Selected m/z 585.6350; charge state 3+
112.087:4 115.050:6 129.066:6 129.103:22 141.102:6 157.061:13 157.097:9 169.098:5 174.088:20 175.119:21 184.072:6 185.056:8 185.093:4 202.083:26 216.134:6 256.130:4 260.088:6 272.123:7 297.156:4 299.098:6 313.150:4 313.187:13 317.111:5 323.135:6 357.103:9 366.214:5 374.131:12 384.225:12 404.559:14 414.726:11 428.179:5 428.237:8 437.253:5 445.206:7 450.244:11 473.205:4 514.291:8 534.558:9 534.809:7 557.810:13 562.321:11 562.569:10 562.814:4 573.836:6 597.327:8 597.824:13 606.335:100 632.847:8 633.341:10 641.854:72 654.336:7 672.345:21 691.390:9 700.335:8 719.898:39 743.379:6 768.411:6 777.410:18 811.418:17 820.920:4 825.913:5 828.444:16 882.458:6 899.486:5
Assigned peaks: 112.09 = R-NH3 immonium; 129.10 = GV-CO internal; 141.10 = AP-CO internal; 157.10 = GV internal; 169.10 = AP internal; 174.09 = a(2); 175.12 = y(1); 184.07 = b(2)-H2O; 185.06 = b(2)-NH3; 185.09 = PS internal; 202.08 = b(2); 216.13 = SK internal; 256.13 = APS internal; 260.09 = SDG internal; 272.12 = DGV internal; 297.16 = PAQ internal; 299.10 = b(3)-H2O; 313.19 = PSK internal; 317.11 = b(3); 357.10 = b(4)-NH3; 374.13 = b(4); 384.23 = APSK internal; 414.73 = y(8)++; 445.21 = a(5); 450.24 = y(9)++; 473.21 = b(5); 514.29 = y(10)++; 557.81 = y(11)++; 597.33 = y(12)-H2O++; 597.82 = y(12)-NH3++; 606.34 = y(12)++; 632.85 = y(13)-H2O++; 633.34 = y(13)-NH3++; 641.85 = y(13)++; 691.39 = y(14)++; 719.90 = y(15)++; 768.41 = y(16)-H2O++; 777.41 = y(16)++; 811.42 = y(8)-NH3; 820.92 = y(17)++; 828.44 = y(8); 882.46 = y(9)-NH3; 899.49 = y(9)
Proposed sequence: NSDGVAPSKAPAQGSGRR
Certainty: 99%
Other contenders: none close
Modifications: none
Elemental formula: C70H119N27O26
Explained intensity: 78%
Backbone bonds with an ion: 11 of 17
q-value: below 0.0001

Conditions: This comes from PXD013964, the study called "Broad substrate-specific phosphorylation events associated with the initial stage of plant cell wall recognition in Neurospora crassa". The sample originates from Neurospora crassa. Protein digestion was performed with trypsin. Mass spectrometer: Q Exactive.